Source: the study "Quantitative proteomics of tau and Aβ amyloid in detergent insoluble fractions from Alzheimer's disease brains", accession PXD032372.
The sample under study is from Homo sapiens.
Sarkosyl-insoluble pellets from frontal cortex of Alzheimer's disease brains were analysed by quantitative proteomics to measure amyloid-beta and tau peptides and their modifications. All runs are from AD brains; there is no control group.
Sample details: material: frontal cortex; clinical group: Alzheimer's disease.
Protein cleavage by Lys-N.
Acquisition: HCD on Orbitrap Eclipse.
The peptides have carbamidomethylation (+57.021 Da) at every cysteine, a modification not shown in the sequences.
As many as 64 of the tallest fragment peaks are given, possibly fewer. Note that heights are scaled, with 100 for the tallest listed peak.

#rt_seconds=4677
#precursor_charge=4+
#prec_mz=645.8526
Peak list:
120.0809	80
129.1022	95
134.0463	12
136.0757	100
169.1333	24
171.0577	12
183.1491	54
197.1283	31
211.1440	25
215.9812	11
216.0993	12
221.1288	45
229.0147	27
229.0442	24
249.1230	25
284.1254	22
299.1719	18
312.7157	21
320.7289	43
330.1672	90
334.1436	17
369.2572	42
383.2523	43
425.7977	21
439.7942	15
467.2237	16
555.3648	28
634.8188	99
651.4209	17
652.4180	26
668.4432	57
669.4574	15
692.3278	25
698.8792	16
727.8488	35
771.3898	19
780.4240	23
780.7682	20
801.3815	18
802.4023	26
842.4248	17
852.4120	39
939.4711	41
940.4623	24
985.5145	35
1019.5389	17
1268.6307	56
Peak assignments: 134.0463 = y(1)+, 330.1672 = y(3)+, 467.2237 = y(4)+, 985.5145 = y(8)+, 1268.6307 = y(11)+, 634.8188 = y(11)++, 692.3278 = y(12)++, 727.8488 = y(13)++, 801.3815 = y(14)++, 129.1022 = b(2)++, 555.3648 = b(5)+, 668.4432 = b(6)+, 383.2523 = b(7)++, 439.7942 = b(8)++, 651.4209 = b(6)-NH3+, 169.1333 = internal PV-CO, 183.1491 = internal LP-CO, 197.1283 = internal PV, 211.1440 = internal LP, 221.1288 = internal TF-CO, 249.1230 = internal TF, 284.1254 = internal ADP, 299.1719 = internal QGL, 120.0809 = imm. F, 136.0757 = imm. Y
Suggested sequence: KKQGLLPLTFADPADYNKIHPVD
ID confidence: confident, 99%
Modified residues: none
Elemental formula: C119H186N30O34
Cleavages seen: 13 of 22
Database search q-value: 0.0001
Taxon: Homo sapiens